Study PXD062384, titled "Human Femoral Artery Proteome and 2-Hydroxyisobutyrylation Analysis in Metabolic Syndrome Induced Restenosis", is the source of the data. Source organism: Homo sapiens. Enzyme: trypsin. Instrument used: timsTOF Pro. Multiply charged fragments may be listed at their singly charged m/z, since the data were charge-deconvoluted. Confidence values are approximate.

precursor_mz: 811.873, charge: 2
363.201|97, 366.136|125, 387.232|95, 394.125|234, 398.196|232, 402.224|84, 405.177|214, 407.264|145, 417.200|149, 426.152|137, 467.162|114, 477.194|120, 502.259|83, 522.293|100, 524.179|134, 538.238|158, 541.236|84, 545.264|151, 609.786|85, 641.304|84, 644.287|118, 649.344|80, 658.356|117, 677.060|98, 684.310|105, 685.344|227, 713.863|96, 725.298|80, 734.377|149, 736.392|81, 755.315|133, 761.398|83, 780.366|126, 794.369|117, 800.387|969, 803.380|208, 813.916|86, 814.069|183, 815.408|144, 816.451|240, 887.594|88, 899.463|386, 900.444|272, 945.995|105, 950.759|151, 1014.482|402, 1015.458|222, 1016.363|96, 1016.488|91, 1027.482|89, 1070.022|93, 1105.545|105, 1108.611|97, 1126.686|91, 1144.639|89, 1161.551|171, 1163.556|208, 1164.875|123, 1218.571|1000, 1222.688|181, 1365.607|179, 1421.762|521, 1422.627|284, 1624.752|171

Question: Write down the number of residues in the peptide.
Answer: Number of residues: 14.

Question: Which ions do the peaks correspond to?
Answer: y3 at 407.264 | y4 at 522.293 | y6 at 800.387 | y7 at 899.463 | y8 at 1014.482 | y9 at 1161.551 | y10 at 1218.571 | y10 2+ at 609.786 | y11 at 1365.607 | y12 at 1422.627 | b4 at 405.177 | DYD internal at 394.125 | M(ox)GFD internal at 467.162

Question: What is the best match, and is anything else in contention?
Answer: SLGM(ox)GFDVDYDFLK [0.99]

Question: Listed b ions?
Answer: b4.

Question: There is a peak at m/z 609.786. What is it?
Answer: Peak m/z 609.786 -> y10 2+: the last 10 residues (GFDVDYDFLK), charge 2+.

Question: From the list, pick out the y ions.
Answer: y3, y4, y6, y7, y8, y9, y10, y11 and y12.

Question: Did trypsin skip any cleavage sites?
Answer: The peptide contains none.